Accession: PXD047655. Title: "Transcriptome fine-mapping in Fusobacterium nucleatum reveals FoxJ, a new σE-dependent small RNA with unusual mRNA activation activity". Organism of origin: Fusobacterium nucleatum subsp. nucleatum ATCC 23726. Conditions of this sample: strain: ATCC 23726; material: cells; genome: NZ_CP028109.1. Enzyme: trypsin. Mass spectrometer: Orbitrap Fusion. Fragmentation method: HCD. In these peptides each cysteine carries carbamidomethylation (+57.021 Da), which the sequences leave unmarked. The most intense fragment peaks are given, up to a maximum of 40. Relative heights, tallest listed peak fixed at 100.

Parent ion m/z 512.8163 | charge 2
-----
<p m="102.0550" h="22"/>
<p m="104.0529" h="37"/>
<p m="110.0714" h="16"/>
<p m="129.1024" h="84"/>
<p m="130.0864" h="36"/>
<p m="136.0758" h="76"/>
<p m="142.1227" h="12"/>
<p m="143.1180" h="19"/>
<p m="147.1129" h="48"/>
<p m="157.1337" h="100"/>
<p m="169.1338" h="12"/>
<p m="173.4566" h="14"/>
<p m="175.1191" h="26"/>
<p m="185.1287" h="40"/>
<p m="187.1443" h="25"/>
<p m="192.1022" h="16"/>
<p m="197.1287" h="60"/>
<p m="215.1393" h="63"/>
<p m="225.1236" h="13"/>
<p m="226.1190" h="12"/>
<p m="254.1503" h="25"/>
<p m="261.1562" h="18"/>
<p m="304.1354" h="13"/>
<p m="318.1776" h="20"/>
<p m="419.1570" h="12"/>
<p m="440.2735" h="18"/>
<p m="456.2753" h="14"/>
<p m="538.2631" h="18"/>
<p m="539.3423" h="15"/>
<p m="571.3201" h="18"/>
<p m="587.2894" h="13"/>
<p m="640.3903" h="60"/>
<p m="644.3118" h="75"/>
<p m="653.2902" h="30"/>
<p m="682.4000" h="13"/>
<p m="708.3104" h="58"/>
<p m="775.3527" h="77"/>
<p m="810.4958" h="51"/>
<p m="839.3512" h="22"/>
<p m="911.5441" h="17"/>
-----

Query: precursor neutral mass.
Take the m/z, subtract 1.00728, multiply what remains by 2, and you get 1023.618 Da.

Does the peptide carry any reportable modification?
The answer is no.

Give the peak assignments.
147.11 -> y(1) | 440.27 -> y(3) | 539.34 -> y(4) | 640.39 -> y(5) | 810.50 -> y(7) | 911.54 -> y(8) | 456.28 -> y(8)^2+ | 215.14 -> b(2) | 129.10 -> y(1)-H2O | 130.09 -> y(1)-NH3 | 197.13 -> b(2)-H2O | 254.15 -> b(3)-H2O | 187.14 -> a(2) | 110.07 -> immonium H

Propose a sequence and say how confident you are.
LTGITVHRK (99%)